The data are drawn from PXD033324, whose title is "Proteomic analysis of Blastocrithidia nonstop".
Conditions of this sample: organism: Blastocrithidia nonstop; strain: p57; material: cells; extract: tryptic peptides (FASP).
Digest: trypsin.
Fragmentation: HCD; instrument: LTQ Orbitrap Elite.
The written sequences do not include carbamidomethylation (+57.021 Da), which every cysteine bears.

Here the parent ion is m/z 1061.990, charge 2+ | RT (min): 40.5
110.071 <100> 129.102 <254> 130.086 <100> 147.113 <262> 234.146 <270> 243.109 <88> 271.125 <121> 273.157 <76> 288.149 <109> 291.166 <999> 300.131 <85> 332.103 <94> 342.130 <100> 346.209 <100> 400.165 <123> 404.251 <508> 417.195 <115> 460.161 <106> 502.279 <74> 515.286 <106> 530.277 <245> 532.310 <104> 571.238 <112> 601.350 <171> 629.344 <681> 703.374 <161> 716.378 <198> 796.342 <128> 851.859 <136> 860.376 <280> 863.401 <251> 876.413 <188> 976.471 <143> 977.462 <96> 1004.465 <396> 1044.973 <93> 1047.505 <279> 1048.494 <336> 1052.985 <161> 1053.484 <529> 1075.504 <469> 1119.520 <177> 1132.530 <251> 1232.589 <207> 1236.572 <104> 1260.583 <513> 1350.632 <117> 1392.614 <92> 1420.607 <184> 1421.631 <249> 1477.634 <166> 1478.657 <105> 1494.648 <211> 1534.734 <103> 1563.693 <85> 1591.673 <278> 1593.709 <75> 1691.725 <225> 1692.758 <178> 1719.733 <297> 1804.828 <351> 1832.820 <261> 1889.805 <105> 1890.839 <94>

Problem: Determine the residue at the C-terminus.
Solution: Lysine (K).

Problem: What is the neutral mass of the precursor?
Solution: The value is 2121.965 Da, the product of (m/z − 1.00728) and 2.

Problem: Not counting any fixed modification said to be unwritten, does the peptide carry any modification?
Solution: Modifications to report: none.

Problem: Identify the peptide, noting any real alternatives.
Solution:
#1 MREIVSCQAGQCGNQIGSK (near certain, 99%)

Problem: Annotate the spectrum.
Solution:
129.10  y1-H2O
130.09  y1-NH3
147.11  y1
234.15  y2
243.11  internal NQ
271.13  b2-NH3
273.16  y3-H2O
288.15  b2
291.17  y3
300.13  internal GNQ
332.10  internal CGN
400.17  b3-NH3
404.25  y4
417.20  b3
460.16  internal QCGN
502.28  a4
515.29  y5-NH3
530.28  b4
532.31  y5
601.35  a5
629.34  b5
703.37  y7
716.38  b6
796.34  b14 2+
851.86  b15-NH3 2+
860.38  b15 2+
863.40  y8
876.41  b7
976.47  a8
1004.47  b8
1047.51  a9
1048.49  y10
1052.99  precursor-H2O 2+
1053.48  precursor-NH3 2+
1075.50  b9
1119.52  y11
1132.53  b10
1232.59  a11
1260.58  b11
1392.61  a12
1420.61  b12
1477.63  b13
1494.65  y14
1563.69  a14
1591.67  b14
1593.71  y15
1719.73  b15
1804.83  a16
1832.82  b16